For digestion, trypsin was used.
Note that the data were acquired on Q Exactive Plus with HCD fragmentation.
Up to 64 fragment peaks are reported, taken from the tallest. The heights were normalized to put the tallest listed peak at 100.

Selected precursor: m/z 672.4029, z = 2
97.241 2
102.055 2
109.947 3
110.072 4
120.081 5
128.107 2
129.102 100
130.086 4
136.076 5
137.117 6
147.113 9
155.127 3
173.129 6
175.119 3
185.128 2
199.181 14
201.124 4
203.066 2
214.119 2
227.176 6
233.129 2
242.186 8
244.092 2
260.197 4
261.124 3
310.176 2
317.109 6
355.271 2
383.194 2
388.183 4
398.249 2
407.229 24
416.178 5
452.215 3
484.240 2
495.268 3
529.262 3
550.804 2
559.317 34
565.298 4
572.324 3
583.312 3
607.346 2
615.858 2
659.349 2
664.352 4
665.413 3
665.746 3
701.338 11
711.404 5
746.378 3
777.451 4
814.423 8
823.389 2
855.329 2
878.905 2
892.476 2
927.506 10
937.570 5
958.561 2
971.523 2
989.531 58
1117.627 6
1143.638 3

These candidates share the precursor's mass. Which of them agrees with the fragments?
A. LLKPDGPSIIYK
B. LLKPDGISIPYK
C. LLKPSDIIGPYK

B, i.e. LLKPDGISIPYK. Matched b and y ion counts: 11 for A, 14 for B and 12 for C.

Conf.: confident
Assignments: y1-H2O = 129.10 | y1-NH3 = 130.09 | imm Y = 136.08 | y1 = 147.11 | IS-CO internal = 173.13 | a2 = 199.18 | IS internal = 201.12 | b2 = 227.18 | PY-CO internal = 233.13 | LK internal = 242.19 | PY internal = 261.12 | y2 = 310.18 | b3 = 355.27 | PDGI internal = 383.19 | y3 = 407.23 | y9++ = 495.27 | y10-NH3++ = 550.80 | y10++ = 559.32 | PDGISI internal = 583.31 | y5 = 607.35 | y11++ = 615.86 | y7 = 777.45 | y8 = 892.48 | b9 = 937.57 | y9-H2O = 971.52 | y9 = 989.53 | y10 = 1117.63